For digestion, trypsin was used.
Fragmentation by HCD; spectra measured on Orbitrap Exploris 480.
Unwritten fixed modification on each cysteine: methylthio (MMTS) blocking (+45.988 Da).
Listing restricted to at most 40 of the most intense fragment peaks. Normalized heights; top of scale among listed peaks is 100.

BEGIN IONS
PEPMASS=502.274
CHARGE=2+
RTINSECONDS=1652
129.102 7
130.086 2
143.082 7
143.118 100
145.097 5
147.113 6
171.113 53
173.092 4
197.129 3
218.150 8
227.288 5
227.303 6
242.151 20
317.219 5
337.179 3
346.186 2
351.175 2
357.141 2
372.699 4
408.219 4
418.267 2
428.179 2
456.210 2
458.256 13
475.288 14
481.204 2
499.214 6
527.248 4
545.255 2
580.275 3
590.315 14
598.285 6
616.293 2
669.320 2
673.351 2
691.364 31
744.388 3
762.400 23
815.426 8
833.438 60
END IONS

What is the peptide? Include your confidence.
#1 AVAATN(deam)GTVAK (confidence 99%)

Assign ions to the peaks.
129.10 is y1-H2O, 130.09 is y1-NH3, 143.08 is AA internal, 143.12 is a2, 145.10 is AT-CO internal, 147.11 is y1, 171.11 is b2, 173.09 is AT internal, 218.15 is y2, 242.15 is b3, 317.22 is y3, 337.18 is y7-H2O++, 346.19 is y7++, 372.70 is y8-H2O++, 408.22 is y9-H2O++, 418.27 is y4, 475.29 is y5, 590.32 is y6, 669.32 is b8-H2O, 673.35 is y7-H2O, 691.36 is y7, 744.39 is y8-H2O, 762.40 is y8, 815.43 is y9-H2O, 833.44 is y9

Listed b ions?
b2 and b3.

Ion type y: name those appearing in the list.
y1, y2, y3, y4, y5, y6, y7, y8 and y9.